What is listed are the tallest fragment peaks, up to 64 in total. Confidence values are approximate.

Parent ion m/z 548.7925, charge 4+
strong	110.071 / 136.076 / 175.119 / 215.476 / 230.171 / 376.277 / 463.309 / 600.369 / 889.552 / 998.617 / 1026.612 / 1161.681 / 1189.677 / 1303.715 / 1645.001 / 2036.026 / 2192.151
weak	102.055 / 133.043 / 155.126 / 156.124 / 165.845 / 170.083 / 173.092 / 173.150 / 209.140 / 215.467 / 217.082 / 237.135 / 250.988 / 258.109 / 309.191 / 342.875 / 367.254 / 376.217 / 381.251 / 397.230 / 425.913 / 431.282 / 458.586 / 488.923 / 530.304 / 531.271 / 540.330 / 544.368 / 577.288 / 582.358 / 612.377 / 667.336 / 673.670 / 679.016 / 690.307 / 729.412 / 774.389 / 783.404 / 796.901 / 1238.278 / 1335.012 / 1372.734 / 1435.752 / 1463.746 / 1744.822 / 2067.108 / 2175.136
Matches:
- [+229.1629]-SSK[+229.1629]QHYNC[+57.0215]EHSK[+229.1629] [0.99]
Calculated monoisotopic mass: 2191.1413 Da; Error: -0.2 ppm; Explained intensity: 73%; Bond coverage: 9 of 11; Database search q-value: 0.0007; Protein: Serpin H1 (SERPINH1, P50454); Observed mass: 2191.141 Da; Residues the ladder does not order: S1-K3
Assignments: {"376.277": "y1", "463.309": "y2", "600.369": "y3", "729.412": "y4", "381.251": "b3++", "889.552": "b4", "1026.612": "b5", "342.875": "b5+++", "1189.677": "b6", "397.230": "b6+++", "1303.715": "b7", "1463.746": "b8", "796.901": "b9++", "577.288": "b10+++", "582.358": "y3-H2O", "998.617": "a5", "1161.681": "a6", "1435.752": "a8", "2192.151": "precursor", "102.055": "E immonium", "110.071": "H immonium", "133.043": "C(cam) immonium", "136.076": "Y immonium", "230.171": "intact tag"}

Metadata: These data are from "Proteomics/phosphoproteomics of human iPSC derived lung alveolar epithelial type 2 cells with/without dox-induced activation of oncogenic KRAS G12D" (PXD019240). Species sampled: Homo sapiens. Conditions of this sample: strain: iPSC line with NKX2-1 GFP and SFTPC tdTomato reporters; material: iPSC-derived alveolar epithelial type 2 cells; genotype: doxycycline-inducible KRAS G12D in AAVS1; extract: whole proteome; tmt mix: doxycycline vs vehicle. Enzyme: trypsin. Spectrometer: Q Exactive HF-X. Fragment m/z values are singly charged equivalents where a charge could be assigned, and as recorded otherwise.